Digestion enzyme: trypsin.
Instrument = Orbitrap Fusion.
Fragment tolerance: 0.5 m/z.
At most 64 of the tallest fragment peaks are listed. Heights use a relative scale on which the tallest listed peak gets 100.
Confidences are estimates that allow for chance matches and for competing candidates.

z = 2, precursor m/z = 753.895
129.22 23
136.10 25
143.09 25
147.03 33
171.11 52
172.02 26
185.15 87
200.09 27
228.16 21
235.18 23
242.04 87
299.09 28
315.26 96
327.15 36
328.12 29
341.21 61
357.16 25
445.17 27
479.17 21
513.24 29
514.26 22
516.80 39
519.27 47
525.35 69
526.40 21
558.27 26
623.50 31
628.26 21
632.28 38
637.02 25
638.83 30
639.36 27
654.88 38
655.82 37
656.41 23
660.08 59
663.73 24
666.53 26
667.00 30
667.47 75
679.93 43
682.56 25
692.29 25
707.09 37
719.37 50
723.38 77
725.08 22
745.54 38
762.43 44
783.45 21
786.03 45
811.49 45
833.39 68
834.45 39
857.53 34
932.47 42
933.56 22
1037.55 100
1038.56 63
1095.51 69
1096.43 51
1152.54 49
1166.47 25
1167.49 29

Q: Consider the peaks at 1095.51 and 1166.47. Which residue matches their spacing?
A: A residue mass of 71.04, that of alanine (A), matches the observed gap of 70.96.

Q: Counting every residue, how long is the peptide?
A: 13 residues in total.

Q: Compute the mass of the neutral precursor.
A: 1505.775 Da, from (m/z − 1.00728) × 2.

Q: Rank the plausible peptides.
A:
1) IVQAYVNSDQIEK | 99%

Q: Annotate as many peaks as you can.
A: 136.10 Y immonium | 147.03 y1 | 185.15 a2 | 341.21 b3 | 558.27 b5-NH3 | 632.28 y5 | 638.83 y11-H2O^2 | 656.41 b6-H2O | 719.37 y6 | 833.39 y7 | 834.45 y7 13C | 932.47 y8 | 933.56 y8 13C | 1095.51 y9 | 1096.43 y9 13C | 1166.47 y10

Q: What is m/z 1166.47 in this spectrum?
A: m/z 1166.47 is assigned as y10, that is, the last 10 residues (AYVNSDQIEK), charge 1+.

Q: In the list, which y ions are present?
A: y1, y5, y6, y7, y8, y9 and y10.

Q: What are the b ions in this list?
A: b3.

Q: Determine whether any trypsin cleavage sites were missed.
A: None.